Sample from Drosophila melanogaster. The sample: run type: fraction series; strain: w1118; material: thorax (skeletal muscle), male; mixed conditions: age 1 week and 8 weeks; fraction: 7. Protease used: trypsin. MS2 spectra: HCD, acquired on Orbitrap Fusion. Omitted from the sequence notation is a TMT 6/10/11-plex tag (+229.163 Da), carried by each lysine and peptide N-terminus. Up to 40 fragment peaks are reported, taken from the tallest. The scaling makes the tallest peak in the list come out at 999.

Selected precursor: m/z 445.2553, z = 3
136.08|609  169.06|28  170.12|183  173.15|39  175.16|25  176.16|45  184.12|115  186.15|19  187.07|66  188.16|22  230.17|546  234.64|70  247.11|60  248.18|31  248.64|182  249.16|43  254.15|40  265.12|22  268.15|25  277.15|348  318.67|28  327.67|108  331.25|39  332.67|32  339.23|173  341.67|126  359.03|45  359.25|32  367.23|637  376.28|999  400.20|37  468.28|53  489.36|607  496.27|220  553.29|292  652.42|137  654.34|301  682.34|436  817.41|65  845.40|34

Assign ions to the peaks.
y1 = 376.28, y2 = 489.36, y3 = 652.42, b1 = 367.23, b1^2 = 184.12, b2 = 496.27, b2^2 = 248.64, b3 = 553.29, b3^2 = 277.15, b4 = 682.34, b4^2 = 341.67, b5 = 845.40, y1-17 = 359.25, b3-18^2 = 268.15, b4-18^2 = 332.67, a1 = 339.23, a2 = 468.28, a4 = 654.34, a5 = 817.41, internal EG-18 = 169.06, internal EG = 187.07, Y immonium = 136.08, intact tag = 230.17

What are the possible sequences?
#1 HEGEYLK, 0.99